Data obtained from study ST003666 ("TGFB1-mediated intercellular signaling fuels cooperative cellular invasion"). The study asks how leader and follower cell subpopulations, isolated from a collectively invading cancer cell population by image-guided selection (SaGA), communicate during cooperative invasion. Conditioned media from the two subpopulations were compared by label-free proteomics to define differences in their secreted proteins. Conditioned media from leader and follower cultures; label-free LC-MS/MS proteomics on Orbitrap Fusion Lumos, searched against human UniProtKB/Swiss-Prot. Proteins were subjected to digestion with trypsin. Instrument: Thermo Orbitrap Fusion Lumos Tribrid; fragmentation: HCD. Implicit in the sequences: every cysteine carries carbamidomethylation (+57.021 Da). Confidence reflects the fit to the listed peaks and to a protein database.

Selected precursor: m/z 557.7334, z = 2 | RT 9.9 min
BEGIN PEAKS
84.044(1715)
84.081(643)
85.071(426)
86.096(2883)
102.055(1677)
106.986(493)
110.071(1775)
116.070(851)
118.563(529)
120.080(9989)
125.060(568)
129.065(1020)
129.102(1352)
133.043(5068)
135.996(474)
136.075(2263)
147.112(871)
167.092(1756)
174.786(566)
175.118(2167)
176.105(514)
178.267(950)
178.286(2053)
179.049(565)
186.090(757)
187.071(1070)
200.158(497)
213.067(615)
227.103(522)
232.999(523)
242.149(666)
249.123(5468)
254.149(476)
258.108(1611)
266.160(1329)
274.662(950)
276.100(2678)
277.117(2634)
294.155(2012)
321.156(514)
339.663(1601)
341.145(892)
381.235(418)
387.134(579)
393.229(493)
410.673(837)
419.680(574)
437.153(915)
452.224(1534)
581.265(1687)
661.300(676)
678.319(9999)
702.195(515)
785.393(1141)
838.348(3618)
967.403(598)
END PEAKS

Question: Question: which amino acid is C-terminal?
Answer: R, that is, arginine.

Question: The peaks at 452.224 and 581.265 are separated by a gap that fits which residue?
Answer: The residue matching the gap of 129.041 is glutamate (E), residue mass 129.043.

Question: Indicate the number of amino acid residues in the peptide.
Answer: Residues: 8.

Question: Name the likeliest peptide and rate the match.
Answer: FECPENYR [firm, 99%]

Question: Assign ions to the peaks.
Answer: imm. E-H2O 84.04, imm. E 102.06, imm. F 120.08, imm. C(cam) 133.04, imm. Y 136.08, y1 175.12, int. PE 227.10, a2 249.12, b2 277.12, y2-NH3 321.16, y5^2+ 339.66, int. PEN 341.15, int. ECP 387.13, y6-H2O^2+ 410.67, y6^2+ 419.68, y3 452.22, y4 581.27, y5 678.32, y6 838.35

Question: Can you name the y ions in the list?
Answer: y1, y3, y4, y5 and y6.